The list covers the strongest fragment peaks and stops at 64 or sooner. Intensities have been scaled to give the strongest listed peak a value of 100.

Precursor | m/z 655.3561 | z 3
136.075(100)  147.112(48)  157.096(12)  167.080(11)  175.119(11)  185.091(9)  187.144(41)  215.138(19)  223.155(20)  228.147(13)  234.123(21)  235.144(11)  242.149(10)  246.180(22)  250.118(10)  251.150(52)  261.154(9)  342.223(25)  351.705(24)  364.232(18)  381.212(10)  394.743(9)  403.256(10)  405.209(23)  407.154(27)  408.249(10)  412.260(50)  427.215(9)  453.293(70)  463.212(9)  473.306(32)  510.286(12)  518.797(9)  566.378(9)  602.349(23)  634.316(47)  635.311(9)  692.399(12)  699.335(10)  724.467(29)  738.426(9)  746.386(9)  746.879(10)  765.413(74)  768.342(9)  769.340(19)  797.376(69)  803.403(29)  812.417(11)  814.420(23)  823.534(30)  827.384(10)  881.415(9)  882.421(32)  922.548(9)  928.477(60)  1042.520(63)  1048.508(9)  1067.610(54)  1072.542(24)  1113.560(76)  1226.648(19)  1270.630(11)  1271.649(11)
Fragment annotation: y(1) (147.11), y(2) (246.18), y(4) (473.31), y(5) (602.35), y(6) (765.41), y(7) (928.48), y(8) (1042.52), y(9) (1113.56), y(10) (1226.65), b(2) (228.15), b(4) (453.29), b(7) (738.43), b(9) (922.55), b(10)++ (518.80), b(13)++ (746.39), b(14)++ (803.40), b(10)-NH3++ (510.29), internal-PS-CO (157.10), internal-PS-H2O (167.08), internal-PS (185.09), internal-TL-CO (187.14), internal-TL (215.14), internal-YEN (407.15), imm Y (136.08)
Possible peptides:
1. RAPKPSTLANYYENLVK, probability 99%
Elemental formula: C89H142N24O26
Theoretical neutral mass: 1963.0527 Da
Intensity explained: 50%
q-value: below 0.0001
From protein: Eukaryotic translation initiation factor 3 subunit A (RPG1, P38249)
Residues: 272-288
Taxon: Saccharomyces cerevisiae
Residues whose order the peaks leave open: R1-A2, P3-K4, P5-T7

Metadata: The sample analysed here came from Saccharomyces cerevisiae. Proteins were proteolysed with trypsin. These spectra were measured on Q Exactive.